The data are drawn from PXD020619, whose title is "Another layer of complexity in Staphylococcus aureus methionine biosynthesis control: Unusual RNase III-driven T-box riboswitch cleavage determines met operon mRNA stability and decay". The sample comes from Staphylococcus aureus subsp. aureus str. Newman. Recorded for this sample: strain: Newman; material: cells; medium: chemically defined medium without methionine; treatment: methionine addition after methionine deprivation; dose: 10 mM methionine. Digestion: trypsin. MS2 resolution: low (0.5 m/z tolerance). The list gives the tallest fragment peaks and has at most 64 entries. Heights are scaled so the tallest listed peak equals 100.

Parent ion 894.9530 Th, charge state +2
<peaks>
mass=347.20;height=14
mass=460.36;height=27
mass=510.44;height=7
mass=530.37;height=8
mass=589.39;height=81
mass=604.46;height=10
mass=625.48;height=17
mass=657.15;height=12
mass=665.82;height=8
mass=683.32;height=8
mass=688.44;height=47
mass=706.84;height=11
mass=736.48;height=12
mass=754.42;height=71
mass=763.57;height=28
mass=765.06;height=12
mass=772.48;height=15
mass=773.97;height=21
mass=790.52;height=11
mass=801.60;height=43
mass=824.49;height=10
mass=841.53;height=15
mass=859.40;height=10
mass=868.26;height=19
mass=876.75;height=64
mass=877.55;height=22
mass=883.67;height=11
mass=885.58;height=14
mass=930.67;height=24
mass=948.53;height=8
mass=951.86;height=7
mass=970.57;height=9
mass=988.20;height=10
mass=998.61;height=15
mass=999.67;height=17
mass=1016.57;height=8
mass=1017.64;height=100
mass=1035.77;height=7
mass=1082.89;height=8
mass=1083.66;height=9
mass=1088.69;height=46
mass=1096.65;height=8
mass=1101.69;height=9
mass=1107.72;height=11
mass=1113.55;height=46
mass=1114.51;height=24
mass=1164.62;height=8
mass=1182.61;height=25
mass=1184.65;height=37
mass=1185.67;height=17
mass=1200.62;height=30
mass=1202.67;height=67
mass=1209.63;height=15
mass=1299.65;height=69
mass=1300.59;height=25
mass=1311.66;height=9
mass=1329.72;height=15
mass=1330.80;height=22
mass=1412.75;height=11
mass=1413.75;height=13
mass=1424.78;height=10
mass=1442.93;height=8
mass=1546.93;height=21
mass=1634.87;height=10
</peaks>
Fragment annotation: y3 = 347.20, y4 = 460.36, y5 = 589.39, b6-H2O = 683.32, y6 = 688.44, b7-H2O = 754.42, y14-H2O 2+ = 765.06, b7 = 772.48, y14 2+ = 773.97, y7 = 801.60, b8-H2O = 841.53, b8 = 859.40, y8 = 930.67, b9-H2O = 970.57, y9-H2O = 999.67, y9 = 1017.64, b10-H2O = 1083.66, y10 = 1088.69, b10 = 1101.69, b11-H2O = 1182.61, b11 = 1200.62, y11 = 1202.67, b12-H2O = 1311.66, b12 = 1329.72, y12 = 1330.80, b13-H2O = 1424.78, y14 = 1546.93
Ranking:
1. EISEQNASELVELATR (99%)
Molecular formula: C74H125N21O30 | Monoisotopic mass: 1787.8901 Da | Intensity explained: 55% | Protein match: Acetyltransferase, GNAT family protein (NWMN_2271, A0A0H3KES1) | Residues: 7-22 | Protein's organism: Staphylococcus aureus | Order taken from the database: E1-I2, S3-E4, A14-R16